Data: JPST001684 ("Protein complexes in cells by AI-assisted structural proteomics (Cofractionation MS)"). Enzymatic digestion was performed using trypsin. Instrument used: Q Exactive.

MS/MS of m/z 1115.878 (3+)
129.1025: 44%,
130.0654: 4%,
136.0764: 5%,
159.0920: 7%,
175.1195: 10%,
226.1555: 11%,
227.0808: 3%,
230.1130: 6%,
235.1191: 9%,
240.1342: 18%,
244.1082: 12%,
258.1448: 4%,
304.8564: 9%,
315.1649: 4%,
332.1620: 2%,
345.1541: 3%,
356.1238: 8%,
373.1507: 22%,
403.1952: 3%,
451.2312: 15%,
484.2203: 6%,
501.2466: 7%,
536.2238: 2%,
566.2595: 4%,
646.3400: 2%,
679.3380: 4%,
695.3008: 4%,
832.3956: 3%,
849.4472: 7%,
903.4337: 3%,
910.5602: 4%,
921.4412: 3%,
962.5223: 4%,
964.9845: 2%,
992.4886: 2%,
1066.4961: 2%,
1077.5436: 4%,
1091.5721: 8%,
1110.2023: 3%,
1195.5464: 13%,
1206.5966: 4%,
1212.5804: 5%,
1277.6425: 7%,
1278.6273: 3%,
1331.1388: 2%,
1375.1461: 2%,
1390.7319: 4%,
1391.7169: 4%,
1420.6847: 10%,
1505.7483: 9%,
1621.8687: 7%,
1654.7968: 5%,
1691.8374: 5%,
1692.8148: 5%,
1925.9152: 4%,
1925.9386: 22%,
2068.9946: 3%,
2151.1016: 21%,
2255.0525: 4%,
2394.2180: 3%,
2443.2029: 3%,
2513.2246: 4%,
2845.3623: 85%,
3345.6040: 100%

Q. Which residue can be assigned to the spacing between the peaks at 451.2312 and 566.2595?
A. With a residue mass of 115.0269, aspartate (D) matches the gap of 115.0283.

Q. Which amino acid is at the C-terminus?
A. Arginine, i.e. R.

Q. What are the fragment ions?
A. 175.1195 -> y1 +R, 451.2312 -> y3 +FE, 566.2595 -> y4 +D, 679.3380 -> y5 +L, 849.4472 -> y7 +GI, 962.5223 -> y8 +L, 1091.5721 -> y9 +E, 1206.5966 -> y10 +D, 1277.6425 -> y11 +A, 1390.7319 -> y12 +I, 1505.7483 -> y13 +D, 1691.8374 -> y14 +W, 1925.9386 -> y16 +PH, 2151.1016 -> y18 +PK, 2443.2029 -> y20 +YE, 1331.1388 -> y22(2+) +FA, 2845.3623 -> y24 +PS, 244.1082 -> b2 +WG, 373.1507 -> b3 +E, 501.2466 -> b4 +K, 832.3956 -> b7 +PSF, 903.4337 -> b8 +A, 1066.4961 -> b9 +Y, 1195.5464 -> b10 +E, 1420.6847 -> b12 +PK, 1654.7968 -> b14 +PH, 2068.9946 -> b17 +WDI, 2255.0525 -> b19 +AD, 484.2203 -> b4-17, 345.1541 -> a3, 1110.2023 -> prec-17(3+), 3345.6040 -> prec, 226.1555 -> internal KP, 235.1191 -> internal PH, 240.1342 -> internal EK-18, 258.1448 -> internal EK, 315.1649 -> internal GEK, 332.1620 -> internal PSF, 403.1952 -> internal PSFA, 536.2238 -> internal PHWD, 695.3008 -> internal PSFAYE, 136.0764 -> imm Y, 159.0920 -> imm W

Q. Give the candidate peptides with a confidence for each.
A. WGEKPSFAYEPKPHWDIADELGILDFER
Reliability: secure, 99%
Other candidates: none in contention

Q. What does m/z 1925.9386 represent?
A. m/z 1925.9386 corresponds to y16, i.e. the last 16 residues (PHWDIADELGILDFER), charge 1+.